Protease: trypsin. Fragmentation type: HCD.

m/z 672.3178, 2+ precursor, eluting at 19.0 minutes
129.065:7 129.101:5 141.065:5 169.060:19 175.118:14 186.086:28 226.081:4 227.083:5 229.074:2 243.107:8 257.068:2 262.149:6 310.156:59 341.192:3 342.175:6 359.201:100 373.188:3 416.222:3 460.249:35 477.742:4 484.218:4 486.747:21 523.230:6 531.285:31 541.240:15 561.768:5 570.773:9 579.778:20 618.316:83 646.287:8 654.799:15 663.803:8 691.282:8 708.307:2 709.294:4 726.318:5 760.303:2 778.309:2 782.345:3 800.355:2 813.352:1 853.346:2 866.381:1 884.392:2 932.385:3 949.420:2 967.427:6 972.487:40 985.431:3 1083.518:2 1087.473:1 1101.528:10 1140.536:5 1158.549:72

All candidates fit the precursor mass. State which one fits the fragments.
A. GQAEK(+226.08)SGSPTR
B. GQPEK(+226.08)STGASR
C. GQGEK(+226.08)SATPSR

Pick C, GQGEK(+226.08)SATPSR. Series b and y, matched ions: 6 for A, 5 for B and 17 for C.

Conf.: 90%
Fragment ions: {"b2-NH3+": 169.060, "y1+": 175.118, "b2+": 186.086, "b3-NH3+": 226.081, "b3+": 243.107, "y2+": 262.149, "y3-H2O+": 341.192, "y3-NH3+": 342.175, "y3+": 359.201, "y4+": 460.249, "y7-H2O++": 477.742, "b8-H2O++": 484.218, "y7++": 486.747, "int(GEK(+226.08)-H2O)": 523.230, "y5+": 531.285, "int(GEK(+226.08))": 541.240, "y9-H2O++": 570.773, "y9++": 579.778, "y6+": 618.316, "p-NH3++": 663.803, "b5-H2O+": 708.307, "b5-NH3+": 709.294, "b5+": 726.318, "b6+": 813.352, "b7-H2O+": 866.381, "b7+": 884.392, "b8-H2O+": 967.427, "y7+": 972.487, "b8+": 985.431, "y8-H2O+": 1083.518, "y8+": 1101.528, "y9-H2O+": 1140.536, "y9+": 1158.549}